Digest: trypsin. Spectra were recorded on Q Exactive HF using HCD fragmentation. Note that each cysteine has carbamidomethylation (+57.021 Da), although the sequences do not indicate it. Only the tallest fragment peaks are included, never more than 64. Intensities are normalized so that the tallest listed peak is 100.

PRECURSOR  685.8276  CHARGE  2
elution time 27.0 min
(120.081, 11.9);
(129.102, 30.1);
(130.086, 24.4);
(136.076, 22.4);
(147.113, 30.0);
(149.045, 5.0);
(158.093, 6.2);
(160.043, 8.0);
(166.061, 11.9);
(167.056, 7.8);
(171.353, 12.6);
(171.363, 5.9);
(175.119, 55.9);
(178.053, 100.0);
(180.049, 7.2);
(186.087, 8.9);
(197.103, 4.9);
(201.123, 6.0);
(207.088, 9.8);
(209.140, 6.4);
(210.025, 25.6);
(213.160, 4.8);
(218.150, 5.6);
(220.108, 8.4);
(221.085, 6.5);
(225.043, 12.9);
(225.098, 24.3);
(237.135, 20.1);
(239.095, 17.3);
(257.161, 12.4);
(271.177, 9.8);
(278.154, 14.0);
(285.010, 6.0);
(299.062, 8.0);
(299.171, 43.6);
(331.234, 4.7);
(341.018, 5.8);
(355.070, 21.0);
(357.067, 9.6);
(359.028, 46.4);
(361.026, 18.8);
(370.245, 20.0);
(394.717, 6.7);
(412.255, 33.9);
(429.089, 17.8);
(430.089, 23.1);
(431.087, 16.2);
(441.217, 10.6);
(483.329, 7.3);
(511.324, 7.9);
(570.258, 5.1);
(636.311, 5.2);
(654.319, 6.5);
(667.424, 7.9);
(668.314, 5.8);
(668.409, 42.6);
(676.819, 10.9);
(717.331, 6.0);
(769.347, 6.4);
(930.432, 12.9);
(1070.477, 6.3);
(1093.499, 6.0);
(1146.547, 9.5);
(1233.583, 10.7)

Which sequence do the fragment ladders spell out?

Neutral precursor mass: 1369.641 Da, from m/z 685.8276 at charge 2+.

y fragments, read from the C-terminus, starting with one water and one proton (19.018):
y1 147.113: +128.095 = K
y2 278.154: +131.041 = M
y3 441.217: +163.063 = Y
y4 570.258: +129.041 = E
y5 717.331: +147.073 = F
y 1146.547: +429.216 = a gap of unknown composition
y 1233.583: +87.036 = S
The whole peptide (MH+) lies 137.06 above the last y ion, matching H

b ions, from the N-terminus, starting at a proton (1.007):
b2 225.098: +224.091 = possibly H + S (order not shown)
b 654.319: +429.221 = a gap of unknown composition
b 930.432: +276.113 = possibly E + F (order not shown)
b 1093.499: +163.067 = Y
The whole peptide (MH+ - H2O) lies 259.14 above the last b ion, matching possibly K + M (order not shown)

Together the steps give HS{429.221}FEYMK, with each open stretch written as its mass.

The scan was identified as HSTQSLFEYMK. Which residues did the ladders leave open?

- TQSL: calculated 429.222, observed 429.221
The peptide's calculated mass is 1369.634 Da.

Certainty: very strong
Identified fragments: [(120.081, "imm(F)"), (129.102, "y_1-H2O+"), (130.086, "y_1-NH3+"), (136.076, "imm(Y)"), (147.113, "y_1+"), (197.103, "a_2+"), (207.088, "b_2-H2O+"), (225.098, "b_2+"), (278.154, "y_2+"), (441.217, "y_3+"), (570.258, "y_4+"), (636.311, "b_6-H2O+"), (654.319, "b_6+"), (676.819, "prec-H2O++"), (717.331, "y_5+"), (930.432, "b_8+"), (1093.499, "b_9+"), (1146.547, "y_9+"), (1233.583, "y_10+")]